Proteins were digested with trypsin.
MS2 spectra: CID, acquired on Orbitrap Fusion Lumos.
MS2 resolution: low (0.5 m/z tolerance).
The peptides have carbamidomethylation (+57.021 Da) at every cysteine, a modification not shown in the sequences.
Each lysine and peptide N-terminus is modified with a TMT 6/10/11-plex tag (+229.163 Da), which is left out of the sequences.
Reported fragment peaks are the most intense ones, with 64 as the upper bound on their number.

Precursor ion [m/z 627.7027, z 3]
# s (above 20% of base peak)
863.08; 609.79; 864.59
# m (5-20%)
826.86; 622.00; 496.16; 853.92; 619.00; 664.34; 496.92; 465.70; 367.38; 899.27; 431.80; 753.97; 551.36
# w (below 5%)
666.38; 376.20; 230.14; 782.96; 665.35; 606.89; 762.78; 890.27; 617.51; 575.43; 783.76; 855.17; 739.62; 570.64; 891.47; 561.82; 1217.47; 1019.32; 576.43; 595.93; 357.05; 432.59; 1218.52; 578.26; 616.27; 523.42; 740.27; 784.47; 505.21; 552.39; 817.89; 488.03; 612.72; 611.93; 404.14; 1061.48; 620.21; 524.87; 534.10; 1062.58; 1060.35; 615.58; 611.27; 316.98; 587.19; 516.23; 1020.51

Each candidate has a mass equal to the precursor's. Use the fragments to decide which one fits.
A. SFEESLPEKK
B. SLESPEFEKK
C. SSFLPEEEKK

Choice C (SSFLPEEEKK). Count of matched b and y ions: 7 for A, 8 for B and 16 for C.

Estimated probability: 99%
Fragment annotation: 367.38 is y2++, 431.80 is y3++, 496.16 is y4++, 551.36 is b3, 552.39 is b3 iso1, 609.79 is y6++, 622.00 is precursor-H2O+++, 664.34 is b4, 665.35 is b4 iso1, 739.62 is y8++, 782.96 is y9++, 890.27 is b6, 1019.32 is b7, 1020.51 is b7 iso1